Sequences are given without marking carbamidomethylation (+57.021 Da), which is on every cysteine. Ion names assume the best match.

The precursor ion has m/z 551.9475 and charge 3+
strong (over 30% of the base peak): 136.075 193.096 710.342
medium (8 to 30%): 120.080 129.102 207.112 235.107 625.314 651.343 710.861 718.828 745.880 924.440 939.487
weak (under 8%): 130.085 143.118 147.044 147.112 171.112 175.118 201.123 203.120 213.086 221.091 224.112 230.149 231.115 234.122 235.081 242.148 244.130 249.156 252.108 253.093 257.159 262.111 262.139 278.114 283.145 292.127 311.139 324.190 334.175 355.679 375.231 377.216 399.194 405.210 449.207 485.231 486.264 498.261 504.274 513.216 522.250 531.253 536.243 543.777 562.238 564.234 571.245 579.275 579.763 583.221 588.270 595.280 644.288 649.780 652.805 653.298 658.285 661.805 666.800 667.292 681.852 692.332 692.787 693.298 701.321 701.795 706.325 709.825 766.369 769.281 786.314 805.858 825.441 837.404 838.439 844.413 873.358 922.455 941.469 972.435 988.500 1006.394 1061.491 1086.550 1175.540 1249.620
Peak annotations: y1 +K (147.112), y2 +D (262.139), y3 +H (399.194), y4 +V (498.261), y6 +PD (710.342), y6(2+) (355.679), y7 +K (838.439), y8 +T (939.487), y9 +F (1086.550), y9(2+) (543.777), y10 +Y (1249.620), y10(2+) (625.314), y11(2+) +L (681.852), y13(2+) +AG (745.880), b2 +YA (235.107), b3 +G (292.127), b4 +L (405.210), y1-H2O (129.102), y1-NH3 (130.085), y2-H2O (244.130), y5-H2O (595.280), y6-H2O (692.332), y8-NH3 (922.455), a2 (207.112), a4 (377.216), int(GL-CO) (143.118), int(GL) (171.112), int(PD) (213.086), int(TK) (230.149), int(AGL) (242.148), int(HD) (253.093), int(YF-CO) (283.145), int(YF) (311.139), int(GLY) (334.175), int(PDVHD) (564.234), imm. F (120.080), imm. Y (136.075)
ID: YAGLYFTKPDVHDK
Estimated probability: 99%
Formula: C78H112N18O22
Matched intensity: 52%
Bond coverage: 12 of 13
Protein match: DNA polymerase delta catalytic subunit (F10C2.4, P90829)
Position in protein: 780-793
Measured neutral mass: 1652.821 Da
Order taken from the database: P9-D10

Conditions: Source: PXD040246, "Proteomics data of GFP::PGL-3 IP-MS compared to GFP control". The specimen is from Caenorhabditis elegans. Conditions of this sample: material: embryos; treatment: heat stress (26 °C); extract: GFP-Trap immunoprecipitation. The proteins were cleaved with trypsin. The instrument in this experiment was Orbitrap Exploris 480; ions were fragmented by HCD.